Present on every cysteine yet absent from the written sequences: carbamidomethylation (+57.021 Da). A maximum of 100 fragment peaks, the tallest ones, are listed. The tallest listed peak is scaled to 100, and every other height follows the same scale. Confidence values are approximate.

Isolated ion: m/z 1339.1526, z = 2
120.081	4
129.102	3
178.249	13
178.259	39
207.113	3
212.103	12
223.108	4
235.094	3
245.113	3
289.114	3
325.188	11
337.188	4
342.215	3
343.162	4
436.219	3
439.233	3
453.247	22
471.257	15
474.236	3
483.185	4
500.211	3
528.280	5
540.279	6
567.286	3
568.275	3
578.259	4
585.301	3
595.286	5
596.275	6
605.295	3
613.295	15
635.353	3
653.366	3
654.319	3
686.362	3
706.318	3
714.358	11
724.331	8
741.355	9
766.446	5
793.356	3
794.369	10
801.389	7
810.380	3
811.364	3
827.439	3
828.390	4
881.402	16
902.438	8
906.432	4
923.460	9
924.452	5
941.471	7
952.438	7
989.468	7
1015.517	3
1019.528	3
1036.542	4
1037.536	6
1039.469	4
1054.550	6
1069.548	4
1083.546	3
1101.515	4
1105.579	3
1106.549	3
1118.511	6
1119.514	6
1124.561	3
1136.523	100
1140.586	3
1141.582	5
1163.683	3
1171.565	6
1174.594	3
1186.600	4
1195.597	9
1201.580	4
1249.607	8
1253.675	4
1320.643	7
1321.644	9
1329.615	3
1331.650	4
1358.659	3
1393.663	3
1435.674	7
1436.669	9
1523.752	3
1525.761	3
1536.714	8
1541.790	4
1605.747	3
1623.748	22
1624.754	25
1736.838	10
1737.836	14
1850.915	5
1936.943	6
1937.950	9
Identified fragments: 212.103 is internal-NP; 235.094 is y2; 289.114 is b3; 325.188 is internal-PNL; 343.162 is internal-PSAS; 439.233 is internal-NPNL; 453.247 is internal-PNLQ; 471.257 is internal-PSASK; 483.185 is b5-NH3; 500.211 is b5; 528.280 is internal-PSASKG; 540.279 is internal-PNLQS; 585.301 is a6; 595.286 is b6-H2O; 596.275 is b6-NH3; 613.295 is b6; 653.366 is internal-PNLQSL; 724.331 is b7-NH3; 741.355 is b7; 794.369 is y7; 810.380 is b8-H2O; 811.364 is b8-NH3; 828.390 is b8; 881.402 is y8; 923.460 is b9-H2O; 924.452 is b9-NH3; 941.471 is b9; 952.438 is y9; 1036.542 is b10-H2O; 1037.536 is b10-NH3; 1039.469 is y10; 1054.550 is b10; 1118.511 is y11-H2O; 1119.514 is y11-H2O 13C; 1124.561 is b11-NH3; 1136.523 is y11; 1141.582 is b11; 1249.607 is y12; 1320.643 is y13; 1321.644 is y13 13C; 1435.674 is y14; 1436.669 is y14 13C; 1536.714 is y15; 1541.790 is b15; 1605.747 is y16-H2O; 1623.748 is y16; 1624.754 is y16 13C; 1736.838 is y17; 1737.836 is y17 13C; 1936.943 is y19; 1937.950 is y19 13C
Possible peptides:
1) SSNPNLQSLLSTDALPSASKGWSTSE	firm
Theoretical neutral mass: 2676.2879 Da; Precursor error: +1.0 ppm; Matched intensity: 68%; Bonds covered: 17 of 25; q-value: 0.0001; Organism: Homo sapiens

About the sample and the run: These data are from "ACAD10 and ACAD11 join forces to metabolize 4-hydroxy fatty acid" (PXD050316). The sample analysed here came from Homo sapiens. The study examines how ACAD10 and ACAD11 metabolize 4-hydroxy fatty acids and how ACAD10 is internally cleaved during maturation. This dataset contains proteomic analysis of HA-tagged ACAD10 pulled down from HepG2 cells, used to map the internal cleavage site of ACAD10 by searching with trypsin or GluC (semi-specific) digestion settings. Peptides were generated by digestion with Glu-C. Tandem mass spectra were obtained on Orbitrap Fusion Lumos by means of HCD fragmentation.